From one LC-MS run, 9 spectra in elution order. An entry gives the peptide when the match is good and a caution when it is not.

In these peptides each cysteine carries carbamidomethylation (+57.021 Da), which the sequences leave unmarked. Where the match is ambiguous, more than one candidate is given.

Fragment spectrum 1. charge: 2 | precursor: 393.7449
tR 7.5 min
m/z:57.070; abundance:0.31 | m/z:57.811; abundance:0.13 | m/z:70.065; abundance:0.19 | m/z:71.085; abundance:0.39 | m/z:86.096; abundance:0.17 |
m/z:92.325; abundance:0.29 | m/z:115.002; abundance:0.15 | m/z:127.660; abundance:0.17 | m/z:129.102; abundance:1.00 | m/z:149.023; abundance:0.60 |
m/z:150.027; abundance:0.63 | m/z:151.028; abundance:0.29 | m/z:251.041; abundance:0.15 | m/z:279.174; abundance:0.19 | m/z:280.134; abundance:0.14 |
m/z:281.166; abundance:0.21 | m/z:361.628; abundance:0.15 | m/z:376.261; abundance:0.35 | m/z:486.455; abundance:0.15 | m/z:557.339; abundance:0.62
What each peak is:
immonium P	70.065
immonium L/I	86.096
y5++	279.174
y5	557.339
ID: KTTPALR (prob. 60%)

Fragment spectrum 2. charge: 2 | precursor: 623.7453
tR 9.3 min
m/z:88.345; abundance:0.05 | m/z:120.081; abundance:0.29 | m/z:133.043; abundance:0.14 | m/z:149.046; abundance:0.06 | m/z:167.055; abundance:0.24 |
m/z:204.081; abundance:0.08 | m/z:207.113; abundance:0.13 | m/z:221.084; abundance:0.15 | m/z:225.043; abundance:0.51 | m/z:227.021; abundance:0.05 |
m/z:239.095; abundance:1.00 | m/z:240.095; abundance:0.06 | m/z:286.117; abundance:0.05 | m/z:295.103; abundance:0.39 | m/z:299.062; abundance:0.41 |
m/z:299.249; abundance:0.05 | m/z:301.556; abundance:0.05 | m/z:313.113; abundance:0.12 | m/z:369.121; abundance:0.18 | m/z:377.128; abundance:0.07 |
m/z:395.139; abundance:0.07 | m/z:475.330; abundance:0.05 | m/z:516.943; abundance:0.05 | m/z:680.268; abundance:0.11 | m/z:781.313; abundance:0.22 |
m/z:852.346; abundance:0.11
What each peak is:
immonium F	120.081
immonium C(cam)	133.043
a2	207.113
b3-H2O	377.128
b3	395.139
y7	680.268
y8	781.313
y9	852.346
ID: FSCATGDCGSGK (prob. 90%)
Theoretical neutral mass: 1245.4754 Da

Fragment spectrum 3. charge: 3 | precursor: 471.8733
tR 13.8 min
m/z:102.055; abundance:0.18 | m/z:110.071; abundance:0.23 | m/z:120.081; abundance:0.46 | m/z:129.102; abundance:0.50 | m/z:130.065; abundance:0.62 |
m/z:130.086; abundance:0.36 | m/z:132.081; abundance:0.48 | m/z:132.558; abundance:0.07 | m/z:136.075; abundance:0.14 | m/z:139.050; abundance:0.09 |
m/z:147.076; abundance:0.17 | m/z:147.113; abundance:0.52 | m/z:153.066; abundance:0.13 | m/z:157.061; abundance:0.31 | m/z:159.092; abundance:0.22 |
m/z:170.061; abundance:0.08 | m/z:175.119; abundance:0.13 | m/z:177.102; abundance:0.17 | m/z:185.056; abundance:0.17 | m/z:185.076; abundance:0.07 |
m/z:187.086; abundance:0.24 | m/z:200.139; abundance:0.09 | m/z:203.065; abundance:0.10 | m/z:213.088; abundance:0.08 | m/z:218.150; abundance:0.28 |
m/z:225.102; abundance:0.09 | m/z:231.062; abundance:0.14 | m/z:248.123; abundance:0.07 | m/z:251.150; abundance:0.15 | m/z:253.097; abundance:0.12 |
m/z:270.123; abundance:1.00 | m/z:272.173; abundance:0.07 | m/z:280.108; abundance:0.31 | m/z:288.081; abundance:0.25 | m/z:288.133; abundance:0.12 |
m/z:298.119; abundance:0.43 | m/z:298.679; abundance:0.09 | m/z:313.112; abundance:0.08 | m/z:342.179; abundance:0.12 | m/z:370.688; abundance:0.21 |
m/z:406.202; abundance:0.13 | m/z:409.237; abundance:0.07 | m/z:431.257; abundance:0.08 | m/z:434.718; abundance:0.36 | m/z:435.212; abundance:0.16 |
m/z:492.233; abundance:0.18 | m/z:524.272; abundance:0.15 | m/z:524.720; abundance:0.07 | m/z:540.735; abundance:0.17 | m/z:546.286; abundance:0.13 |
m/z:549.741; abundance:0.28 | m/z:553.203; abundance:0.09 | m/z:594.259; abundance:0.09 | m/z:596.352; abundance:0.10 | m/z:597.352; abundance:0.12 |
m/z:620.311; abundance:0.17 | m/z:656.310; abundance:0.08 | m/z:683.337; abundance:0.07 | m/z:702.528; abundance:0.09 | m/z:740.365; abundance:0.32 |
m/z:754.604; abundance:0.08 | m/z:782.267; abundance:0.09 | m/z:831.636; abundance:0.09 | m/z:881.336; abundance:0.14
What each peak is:
a1	102.055
immonium H	110.071
y1-H2O	129.102
y1-NH3	130.086
y1	147.113
immonium W	159.092
y2-H2O	200.139
y2	218.150
DDG internal	288.081
a2	288.133
b2-H2O	298.119
y6++	342.179
y7++	370.688
y8++	406.202
y4	431.257
y9++	434.718
y10++	492.233
y11-H2O++	540.735
y5	546.286
y11++	549.741
y6	683.337
y7	740.365
ID: EWDDGAGHDNVAK (prob. 99%)
Theoretical neutral mass: 1412.5957 Da

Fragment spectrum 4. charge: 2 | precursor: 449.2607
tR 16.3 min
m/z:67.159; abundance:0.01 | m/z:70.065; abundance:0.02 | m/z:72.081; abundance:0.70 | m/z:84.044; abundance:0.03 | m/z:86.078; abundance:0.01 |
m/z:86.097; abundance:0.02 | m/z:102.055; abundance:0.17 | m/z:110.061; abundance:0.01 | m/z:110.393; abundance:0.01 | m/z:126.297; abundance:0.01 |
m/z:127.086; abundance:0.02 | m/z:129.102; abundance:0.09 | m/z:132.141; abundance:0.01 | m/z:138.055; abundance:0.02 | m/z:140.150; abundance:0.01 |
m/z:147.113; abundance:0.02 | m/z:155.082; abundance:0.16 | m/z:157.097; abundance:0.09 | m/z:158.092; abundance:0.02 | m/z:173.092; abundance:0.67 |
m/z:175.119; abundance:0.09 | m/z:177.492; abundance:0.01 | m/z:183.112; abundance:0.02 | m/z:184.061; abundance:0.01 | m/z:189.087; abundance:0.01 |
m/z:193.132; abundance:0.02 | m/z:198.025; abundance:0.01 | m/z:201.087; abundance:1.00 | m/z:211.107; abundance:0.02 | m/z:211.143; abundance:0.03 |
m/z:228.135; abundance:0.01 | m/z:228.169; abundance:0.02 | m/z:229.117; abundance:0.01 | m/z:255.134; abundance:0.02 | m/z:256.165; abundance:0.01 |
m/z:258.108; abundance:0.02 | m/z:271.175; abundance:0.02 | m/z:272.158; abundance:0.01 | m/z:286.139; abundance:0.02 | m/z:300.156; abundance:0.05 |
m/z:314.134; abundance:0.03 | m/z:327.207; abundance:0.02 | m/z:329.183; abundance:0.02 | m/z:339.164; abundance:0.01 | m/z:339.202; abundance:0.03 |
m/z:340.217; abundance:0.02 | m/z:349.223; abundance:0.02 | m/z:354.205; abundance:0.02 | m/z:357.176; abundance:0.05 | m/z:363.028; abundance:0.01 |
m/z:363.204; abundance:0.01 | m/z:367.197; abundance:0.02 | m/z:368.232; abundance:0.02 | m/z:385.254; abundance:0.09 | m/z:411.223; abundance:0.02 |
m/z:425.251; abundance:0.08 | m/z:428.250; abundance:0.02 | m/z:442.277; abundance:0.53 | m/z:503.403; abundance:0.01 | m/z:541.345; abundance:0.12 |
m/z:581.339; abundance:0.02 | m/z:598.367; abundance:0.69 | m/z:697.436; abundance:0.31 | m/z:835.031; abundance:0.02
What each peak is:
immonium P	70.065
immonium V	72.081
immonium E-H2O	84.044
immonium L/I	86.097
immonium E	102.055
GP-CO internal	127.086
VG-CO internal	129.102
GP internal	155.082
VG internal	157.097
y1-NH3	158.092
a2	173.092
y1	175.119
b2	201.087
EV-H2O internal	211.107
PL internal	211.143
EV internal	229.117
VGV internal	256.165
y5++	271.175
a3	272.158
EVG internal	286.139
b3	300.156
a4	329.183
b4-H2O	339.164
y7++	349.223
b4	357.176
y3-NH3	368.232
y3	385.254
y4-NH3	425.251
y4	442.277
y5	541.345
y6-NH3	581.339
y6	598.367
y7	697.436
ID: AEVGVGPLR (prob. 99%)
Theoretical neutral mass: 896.5080 Da

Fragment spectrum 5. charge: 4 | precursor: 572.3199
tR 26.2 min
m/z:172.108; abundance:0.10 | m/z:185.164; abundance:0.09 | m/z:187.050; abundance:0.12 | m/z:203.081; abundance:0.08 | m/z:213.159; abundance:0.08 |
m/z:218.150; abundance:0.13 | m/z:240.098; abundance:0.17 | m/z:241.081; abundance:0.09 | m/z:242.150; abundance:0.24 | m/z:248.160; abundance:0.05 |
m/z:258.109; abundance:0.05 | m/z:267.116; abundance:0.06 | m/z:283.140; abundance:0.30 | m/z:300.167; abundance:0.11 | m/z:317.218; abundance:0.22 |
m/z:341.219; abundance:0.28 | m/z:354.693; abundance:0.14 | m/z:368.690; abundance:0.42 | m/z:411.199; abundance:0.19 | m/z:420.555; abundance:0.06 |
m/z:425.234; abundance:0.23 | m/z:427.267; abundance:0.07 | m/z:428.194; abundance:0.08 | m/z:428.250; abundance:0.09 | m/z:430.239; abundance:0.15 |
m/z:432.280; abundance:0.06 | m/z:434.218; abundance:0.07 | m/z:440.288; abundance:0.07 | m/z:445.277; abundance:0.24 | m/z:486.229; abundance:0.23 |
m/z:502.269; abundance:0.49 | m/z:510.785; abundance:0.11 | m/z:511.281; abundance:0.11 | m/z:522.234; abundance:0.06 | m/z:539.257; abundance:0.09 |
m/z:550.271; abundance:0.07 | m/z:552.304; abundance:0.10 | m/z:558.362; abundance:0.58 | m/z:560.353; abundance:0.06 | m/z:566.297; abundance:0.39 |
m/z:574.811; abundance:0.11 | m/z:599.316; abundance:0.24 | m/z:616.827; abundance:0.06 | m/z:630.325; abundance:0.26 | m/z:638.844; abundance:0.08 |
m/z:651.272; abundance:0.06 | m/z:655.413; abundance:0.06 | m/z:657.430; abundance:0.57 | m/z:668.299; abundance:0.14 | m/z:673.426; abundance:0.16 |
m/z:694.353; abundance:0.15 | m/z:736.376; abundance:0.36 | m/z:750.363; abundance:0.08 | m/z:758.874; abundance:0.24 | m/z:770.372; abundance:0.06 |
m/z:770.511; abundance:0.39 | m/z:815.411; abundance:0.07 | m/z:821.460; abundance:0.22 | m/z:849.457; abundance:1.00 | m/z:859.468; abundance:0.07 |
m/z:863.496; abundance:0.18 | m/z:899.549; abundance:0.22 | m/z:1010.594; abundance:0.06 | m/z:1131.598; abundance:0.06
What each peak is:
LV-CO internal	185.164
LV internal	213.159
y2	218.150
QE-H2O internal	240.098
IQ internal	242.150
QE internal	258.109
PGQ internal	283.140
y3	317.218
VIQ internal	341.219
b6++	368.690
PGQQ internal	411.199
b11+++	420.555
b7++	425.234
y4-H2O	427.267
y4-NH3	428.250
VIQV internal	440.288
y4	445.277
b4	486.229
b9++	502.269
PGQQQ internal	539.257
y5	558.362
b10++	566.297
b5	599.316
b11++	630.325
y6	657.430
PGQQQE internal	668.299
b12++	694.353
b6	736.376
b13-NH3++	750.363
b13++	758.874
y7	770.511
b14++	815.411
a7	821.460
b7	849.457
y8	899.549
y9-NH3	1010.594
b10	1131.598
ID: DRVDLHLPGQQQELVIQVAK (prob. 99%)
Theoretical neutral mass: 2285.2492 Da

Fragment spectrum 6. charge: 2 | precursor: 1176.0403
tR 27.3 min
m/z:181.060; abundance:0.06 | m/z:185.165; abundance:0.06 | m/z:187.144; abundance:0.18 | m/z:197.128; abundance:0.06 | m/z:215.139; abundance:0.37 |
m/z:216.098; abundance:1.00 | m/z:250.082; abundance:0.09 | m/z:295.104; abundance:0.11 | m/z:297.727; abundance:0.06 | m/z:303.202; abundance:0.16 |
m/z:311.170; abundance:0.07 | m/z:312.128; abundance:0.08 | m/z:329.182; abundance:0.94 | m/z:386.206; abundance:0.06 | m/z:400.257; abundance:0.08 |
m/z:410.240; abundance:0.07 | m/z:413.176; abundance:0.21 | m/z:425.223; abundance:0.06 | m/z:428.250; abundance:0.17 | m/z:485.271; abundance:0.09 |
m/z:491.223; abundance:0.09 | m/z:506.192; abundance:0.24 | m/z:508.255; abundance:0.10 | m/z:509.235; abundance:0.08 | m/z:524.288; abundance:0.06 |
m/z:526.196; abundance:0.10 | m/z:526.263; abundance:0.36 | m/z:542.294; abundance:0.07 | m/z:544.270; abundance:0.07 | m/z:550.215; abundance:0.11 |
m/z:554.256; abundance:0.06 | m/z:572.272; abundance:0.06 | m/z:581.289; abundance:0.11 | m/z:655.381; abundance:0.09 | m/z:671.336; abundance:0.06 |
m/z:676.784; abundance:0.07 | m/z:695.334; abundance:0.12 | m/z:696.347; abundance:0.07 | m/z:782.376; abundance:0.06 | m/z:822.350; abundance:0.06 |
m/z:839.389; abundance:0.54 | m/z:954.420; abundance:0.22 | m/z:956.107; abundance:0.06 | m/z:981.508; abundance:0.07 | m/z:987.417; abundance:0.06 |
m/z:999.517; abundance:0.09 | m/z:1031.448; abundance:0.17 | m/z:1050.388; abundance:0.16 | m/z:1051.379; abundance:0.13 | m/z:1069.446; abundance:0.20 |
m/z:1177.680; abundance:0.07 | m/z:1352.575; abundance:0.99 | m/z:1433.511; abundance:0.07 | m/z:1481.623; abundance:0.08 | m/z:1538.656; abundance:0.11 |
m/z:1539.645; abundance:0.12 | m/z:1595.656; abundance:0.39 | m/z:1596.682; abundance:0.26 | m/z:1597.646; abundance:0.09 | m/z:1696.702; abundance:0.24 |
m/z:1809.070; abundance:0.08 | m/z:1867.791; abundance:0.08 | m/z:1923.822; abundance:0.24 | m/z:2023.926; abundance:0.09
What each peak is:
LT-CO internal	187.144
LT-H2O internal	197.128
LT internal	215.139
b2	216.098
y3	303.202
b3-H2O	311.170
b3	329.182
a4	400.257
b4-H2O	410.240
b4	428.250
b5	485.271
b6-H2O	524.288
b6	542.294
y5	581.289
b7	655.381
y12++	676.784
y6	695.334
y7	782.376
y8-NH3	822.350
y8	839.389
y9	954.420
b11-H2O	981.508
b11	999.517
y10	1069.446
y12	1352.575
y13	1481.623
y14	1538.656
y15	1595.656
y16	1696.702
y19	1923.822
ID: SQLVGGLTGGEPWDDGSNYDGVK (prob. 99%)
Theoretical neutral mass: 2350.0713 Da

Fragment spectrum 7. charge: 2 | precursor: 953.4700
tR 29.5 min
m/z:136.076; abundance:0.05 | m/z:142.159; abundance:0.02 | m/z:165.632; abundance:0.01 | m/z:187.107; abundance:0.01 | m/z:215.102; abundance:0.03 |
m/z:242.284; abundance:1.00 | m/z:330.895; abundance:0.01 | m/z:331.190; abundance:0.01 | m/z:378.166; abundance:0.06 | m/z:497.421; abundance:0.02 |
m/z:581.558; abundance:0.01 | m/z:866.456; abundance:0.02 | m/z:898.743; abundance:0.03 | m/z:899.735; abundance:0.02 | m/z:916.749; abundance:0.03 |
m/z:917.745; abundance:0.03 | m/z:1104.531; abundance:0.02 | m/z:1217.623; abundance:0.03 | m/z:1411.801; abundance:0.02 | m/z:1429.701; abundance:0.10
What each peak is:
immonium Y	136.076
a2	187.107
b2	215.102
b3	378.166
y10	1104.531
y11	1217.623
y13	1429.701
ID: DVYVPDLGFVQNESAPR (prob. 90%)
Theoretical neutral mass: 1904.9268 Da

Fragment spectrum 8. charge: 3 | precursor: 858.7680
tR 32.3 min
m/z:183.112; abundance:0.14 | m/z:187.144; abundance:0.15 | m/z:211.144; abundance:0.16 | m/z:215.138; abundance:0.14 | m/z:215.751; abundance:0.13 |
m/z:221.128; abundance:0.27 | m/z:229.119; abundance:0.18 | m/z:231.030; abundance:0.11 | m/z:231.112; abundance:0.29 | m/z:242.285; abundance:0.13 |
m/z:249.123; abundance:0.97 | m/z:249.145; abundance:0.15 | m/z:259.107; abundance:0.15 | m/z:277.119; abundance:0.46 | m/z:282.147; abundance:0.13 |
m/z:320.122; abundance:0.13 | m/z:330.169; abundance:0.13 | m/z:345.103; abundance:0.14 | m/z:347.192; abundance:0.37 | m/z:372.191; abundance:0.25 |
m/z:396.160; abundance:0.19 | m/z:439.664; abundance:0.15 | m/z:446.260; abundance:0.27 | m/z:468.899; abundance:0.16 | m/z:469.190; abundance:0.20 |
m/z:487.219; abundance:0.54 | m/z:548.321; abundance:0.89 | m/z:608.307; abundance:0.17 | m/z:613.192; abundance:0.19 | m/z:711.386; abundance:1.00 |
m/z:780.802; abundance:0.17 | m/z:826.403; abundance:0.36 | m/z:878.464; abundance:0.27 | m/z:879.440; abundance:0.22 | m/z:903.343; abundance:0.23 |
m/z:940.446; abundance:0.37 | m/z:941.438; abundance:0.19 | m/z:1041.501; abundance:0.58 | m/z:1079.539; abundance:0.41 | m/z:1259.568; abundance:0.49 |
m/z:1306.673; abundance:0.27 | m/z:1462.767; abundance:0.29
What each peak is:
a2	249.123
b2-H2O	259.107
b2	277.119
y3-NH3	330.169
y3	347.192
b3-H2O	372.191
SGNH internal	396.160
y4	446.260
b4-H2O	487.219
y8	878.464
y10	1079.539
y12	1306.673
y14	1462.767
ID: EFLDISGNHVGVNINSMTSLVAEK (prob. 90%)
Theoretical neutral mass: 2573.2796 Da
Another precursor seems to contribute: FTFGDGDYPTTISMTNDYPIYR [z=3] - y4 548.321, y5 711.386, y6 826.403, y7 940.446, y8 1041.501, y10 1259.568

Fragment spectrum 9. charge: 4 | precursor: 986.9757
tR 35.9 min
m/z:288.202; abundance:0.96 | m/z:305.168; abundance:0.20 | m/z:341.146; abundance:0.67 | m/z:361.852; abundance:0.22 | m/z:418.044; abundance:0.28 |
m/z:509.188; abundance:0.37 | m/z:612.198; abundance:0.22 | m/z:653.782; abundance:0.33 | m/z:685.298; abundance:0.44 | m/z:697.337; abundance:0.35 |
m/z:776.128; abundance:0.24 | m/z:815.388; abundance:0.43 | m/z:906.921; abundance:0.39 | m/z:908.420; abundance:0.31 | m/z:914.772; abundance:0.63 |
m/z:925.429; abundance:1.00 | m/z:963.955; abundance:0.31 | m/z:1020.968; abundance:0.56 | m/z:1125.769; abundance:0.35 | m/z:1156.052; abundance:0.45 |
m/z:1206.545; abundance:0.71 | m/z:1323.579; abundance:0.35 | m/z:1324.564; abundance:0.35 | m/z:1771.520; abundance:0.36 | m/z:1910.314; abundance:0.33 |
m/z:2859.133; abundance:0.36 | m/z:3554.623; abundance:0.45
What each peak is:
y2	288.202
PNE internal	341.146
YTED internal	509.188
y5	697.337
y7	925.429
y20++	1156.052
y10	1206.545
ID: LVPNEPYTLYTEDVSAINLNTDLYGSHPMYMDLR (prob. 60%)

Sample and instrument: The study sought Arabidopsis apoplastic proteases that cleave bacterial flagellin at the C-terminus of the flg22 epitope. Proteins secreted into submerged culture medium were separated by native two-dimensional electrophoresis, active gel pieces were found with a fluorescence-quenching substrate and identified by in-gel digestion proteomics. Flagellin digests made with medium from wild-type and subtilase mutant plants were compared, and the leaf apoplast proteome was compared with the submerged culture medium proteome. Apoplastic fluid or o-chlorophenol-extracted culture medium proteins (or gel pieces) reduced with TCEP, alkylated, Lys-C/trypsin digested, C18 desalted; flagellin digests extracted without trypsin. Nano-LC C18, Q Exactive DDA, HCD top10. Conditions of this sample: organism: Arabidopsis thaliana; strain: Columbia; material: native 2D gel piece of submerged culture medium; genotype: wild type; medium: B5 liquid medium with 1% sucrose; extract: in-gel Lys-C/trypsin digest. The peptides come from proteins digested with trypsin. Mass spectrometer Q Exactive, fragmentation HCD.